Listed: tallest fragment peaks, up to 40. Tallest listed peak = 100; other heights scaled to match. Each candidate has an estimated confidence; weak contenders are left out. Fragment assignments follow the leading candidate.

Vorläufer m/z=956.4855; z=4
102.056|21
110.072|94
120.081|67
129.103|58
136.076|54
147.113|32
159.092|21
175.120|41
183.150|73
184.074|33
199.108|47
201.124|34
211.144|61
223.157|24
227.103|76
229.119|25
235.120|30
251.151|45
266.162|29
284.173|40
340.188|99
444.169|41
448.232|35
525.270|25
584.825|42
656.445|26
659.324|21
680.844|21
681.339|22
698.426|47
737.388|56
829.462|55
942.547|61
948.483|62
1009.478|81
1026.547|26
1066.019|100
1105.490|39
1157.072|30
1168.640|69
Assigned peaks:
147.113	y(1)
284.173	y(2)
698.426	y(6)
829.462	y(7)
942.547	y(8)
1168.640	y(10)
584.825	y(10) 2+
444.169	b(4)
1105.490	b(11)
1009.478	b(20) 2+
1066.019	b(21) 2+
129.103	y(1)-H2O
266.162	y(2)-H2O
183.150	internal-IP-CO
199.108	internal-PE-CO
201.124	internal-SL
211.144	internal-IP
223.157	internal-LH-CO
227.103	internal-PE
229.119	internal-EV
235.120	internal-PH
251.151	internal-LH
340.188	internal-PLE
448.232	internal-PHGGV
525.270	internal-PLEAN
102.056	imm(E)
110.072	imm(H)
120.081	imm(F)
Putative peptide: (ac)-ASNEVDPHGGVPAASDRPAFIPLEANPELMTSLLHK [probable]
Mods: acetylation on the N-terminus
Matched intensity: 78%
Bonds covered: 10 of 35
Protein match: Ubiquitin carboxyl-terminal hydrolase (NCU06372, V5IMH7)
Location: 2-37
Organism: Neurospora crassa
Precursor neutral mass: 3821.913 Da
Residues the ladder does not order: A1-E4, V5-V11, P12-F20, P22-N26, P27-E28, T31-L34

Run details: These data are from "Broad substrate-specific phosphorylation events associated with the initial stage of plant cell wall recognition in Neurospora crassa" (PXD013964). Organism: Neurospora crassa. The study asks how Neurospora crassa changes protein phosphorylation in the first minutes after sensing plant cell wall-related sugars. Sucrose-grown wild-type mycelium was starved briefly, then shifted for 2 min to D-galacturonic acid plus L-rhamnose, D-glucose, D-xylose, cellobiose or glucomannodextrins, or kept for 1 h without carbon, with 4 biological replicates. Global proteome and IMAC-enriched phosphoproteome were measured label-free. Conditions of this sample: strain: FGSC 2489; genotype: wild type; medium: Vogel's salts, pre-grown on 2% sucrose; treatment: cellobiose; dose: 0.5%; time: 2 minute. Protease: trypsin. Which instrument? Q Exactive.